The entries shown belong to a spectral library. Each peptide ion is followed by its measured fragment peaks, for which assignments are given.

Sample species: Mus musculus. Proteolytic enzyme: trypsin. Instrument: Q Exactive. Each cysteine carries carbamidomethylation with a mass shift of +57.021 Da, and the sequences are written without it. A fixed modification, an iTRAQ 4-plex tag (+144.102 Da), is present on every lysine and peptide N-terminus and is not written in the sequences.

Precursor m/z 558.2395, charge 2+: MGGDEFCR
102.06 | 59 imm. E; 110.07 | 61; 112.09 | 29 imm. R-NH3; 120.08 | 59 imm. F; 127.09 | 73; 133.04 | 74 imm. C(cam); 136.08 | 37; 145.11 | 313 tag ion
149.64 | 28; 155.08 | 72; 157.06 | 28; 158.09 | 91 y1-NH3; 161.10 | 32; 163.12 | 32; 169.13 | 147; 175.12 | 289 y1
183.15 | 51; 185.06 | 47; 197.13 | 71; 199.07 | 31; 199.11 | 192; 202.08 | 64; 204.15 | 36; 211.14 | 30
216.10 | 30; 226.08 | 47; 227.10 | 298; 228.18 | 62; 232.14 | 117; 244.09 | 42; 244.17 | 117; 245.08 | 25
246.19 | 35; 248.15 | 38 a1; 260.14 | 43; 268.17 | 76; 272.17 | 45; 276.15 | 38 b1; 291.21 | 999; 296.12 | 87
314.10 | 33; 314.13 | 82; 318.12 | 105 y2-NH3; 331.12 | 44; 333.19 | 66; 343.17 | 24; 361.18 | 442; 370.22 | 47
374.16 | 42; 388.23 | 44; 390.28 | 260; 400.27 | 35; 402.24 | 29; 405.26 | 25; 410.17 | 56; 420.26 | 37
428.18 | 51; 440.23 | 28; 458.24 | 672; 465.19 | 57 y3-NH3; 482.22 | 110 y3; 487.27 | 81; 487.34 | 393; 505.22 | 158 b4
524.77 | 40; 525.32 | 26; 525.77 | 108; 540.19 | 29; 543.33 | 327; 544.36 | 512; 553.31 | 33; 571.32 | 846
606.27 | 28 a5; 611.26 | 242 y4; 630.39 | 60; 634.26 | 128 b5; 634.36 | 39; 635.37 | 47; 655.39 | 96; 673.40 | 69
727.45 | 122; 734.44 | 25; 753.33 | 34 a6; 781.33 | 43 b6; 783.31 | 33 y6; 787.44 | 29; 797.42 | 45; 823.30 | 26 y7-NH3
840.33 | 334 y7; 857.44 | 50; 866.44 | 32; 871.50 | 27; 874.48 | 36; 904.42 | 30; 905.42 | 31; 906.42 | 103
918.55 | 28; 954.34 | 26; 971.37 | 631; 986.49 | 27
Conf.: firm

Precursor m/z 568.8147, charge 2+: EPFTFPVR
101.07 | 14; 110.07 | 31; 112.09 | 21 imm. R-NH3; 120.08 | 109 imm. F; 136.08 | 38; 145.11 | 221 tag ion; 145.11 | 35; 156.11 | 30
157.11 | 13 y1-H2O; 158.09 | 68 y1-NH3; 159.09 | 14; 162.13 | 23; 169.13 | 23 int(PV-CO); 175.12 | 456 y1; 185.16 | 23; 197.13 | 32 int(PV)
207.14 | 14; 213.16 | 18; 214.15 | 14; 217.13 | 49 int(PF-CO); 228.05 | 12; 245.13 | 39 int(PF); 245.15 | 41; 245.17 | 54
246.16 | 197 a1; 257.16 | 15 y2-NH3; 261.16 | 28; 271.18 | 86; 273.17 | 128; 274.15 | 180 b1; 278.17 | 40; 288.20 | 49
291.21 | 107; 311.21 | 18; 328.17 | 35 int(PFT-H2O); 330.17 | 36; 345.14 | 19; 346.18 | 44 int(PFT); 348.18 | 15; 354.21 | 137 y3-NH3
360.23 | 22; 370.24 | 31; 371.24 | 51 y3; 374.21 | 19; 376.19 | 22; 387.27 | 33; 390.28 | 15; 404.30 | 19
441.20 | 23; 458.23 | 19; 462.24 | 17; 464.26 | 24; 465.25 | 18; 472.21 | 31; 475.23 | 19; 477.23 | 25
486.30 | 22; 489.24 | 240; 493.24 | 20 int(PFTF); 501.28 | 29 y4-NH3; 517.31 | 13; 518.27 | 14 b3; 518.31 | 45 y4; 534.34 | 56
546.32 | 17; 557.35 | 19; 559.33 | 40; 559.82 | 174; 576.30 | 15; 587.28 | 14; 588.27 | 15; 601.31 | 33 b4-H2O
602.33 | 210 y5-NH3; 605.29 | 14; 619.36 | 93 y5; 624.39 | 16; 647.42 | 411; 685.40 | 23; 704.37 | 16; 721.39 | 46
732.37 | 33; 745.43 | 13; 748.37 | 16 b5-H2O; 749.40 | 200 y6-NH3; 762.45 | 87; 766.43 | 77 y6; 792.43 | 13; 799.44 | 26
819.46 | 50; 831.44 | 16; 845.47 | 27 y7-H2O; 846.45 | 33 y7-NH3; 848.46 | 66; 863.48 | 999 y7; 865.51 | 28; 947.53 | 22
973.55 | 117; 974.53 | 169; 991.56 | 647; 993.54 | 93
Conf.: firm

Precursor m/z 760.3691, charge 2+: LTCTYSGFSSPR
110.07 | 62; 112.09 | 56 imm. R-NH3; 120.08 | 129 imm. F; 133.04 | 50 imm. C(cam); 136.08 | 128 imm. Y; 140.08 | 72; 145.10 | 39; 145.11 | 999 tag ion
158.09 | 107 y1-NH3; 175.12 | 319 y1; 210.04 | 45; 212.10 | 35; 212.14 | 51; 216.15 | 35; 227.10 | 39; 228.18 | 35
230.20 | 366 a1; 255.15 | 400 y2-NH3; 258.14 | 61; 258.19 | 509 b1; 262.08 | 56 int(TC); 272.17 | 199 y2; 274.15 | 65; 281.05 | 49
291.21 | 295; 305.14 | 36; 342.18 | 74 y3-NH3; 345.23 | 35; 346.18 | 64; 359.20 | 71 y3; 359.24 | 165 b2; 362.16 | 125
362.25 | 86; 373.22 | 93; 374.16 | 87; 384.24 | 41; 387.21 | 40; 387.23 | 198; 388.27 | 95; 390.28 | 47
402.25 | 45; 405.24 | 159; 410.25 | 44; 420.26 | 45; 428.26 | 43; 431.27 | 54; 441.26 | 48; 446.24 | 68 y4
447.25 | 62; 459.27 | 149; 462.27 | 146; 467.18 | 117; 472.29 | 44; 475.24 | 96; 485.19 | 75; 491.28 | 70 a3
503.20 | 67; 511.30 | 59; 516.29 | 40; 519.27 | 55 b3; 533.34 | 62; 566.80 | 35; 572.35 | 142; 574.32 | 51
577.29 | 49; 602.31 | 132 b4-H2O; 620.32 | 81 b4; 650.33 | 103 y6; 671.42 | 38; 689.34 | 106; 693.35 | 42; 717.41 | 40
728.37 | 45; 732.41 | 34; 737.36 | 269 y7; 742.37 | 117; 751.36 | 34 precursor-H2O++; 751.87 | 42 precursor-H2O++ isotope; 765.38 | 35 b5-H2O; 783.38 | 50 b5
822.48 | 34; 852.41 | 40 b6-H2O; 870.42 | 54 b6; 887.46 | 49; 900.42 | 257 y8; 909.43 | 40 b7-H2O; 927.43 | 42 b7; 983.46 | 40 y9-H2O
986.52 | 35; 1001.47 | 225 y9; 1131.61 | 48; 1161.50 | 234 y10; 1218.53 | 71; 1244.54 | 50 y11-H2O; 1262.54 | 486 y11; 1262.70 | 37
1332.61 | 53; 1346.63 | 43; 1357.62 | 53; 1375.63 | 425
Conf.: firm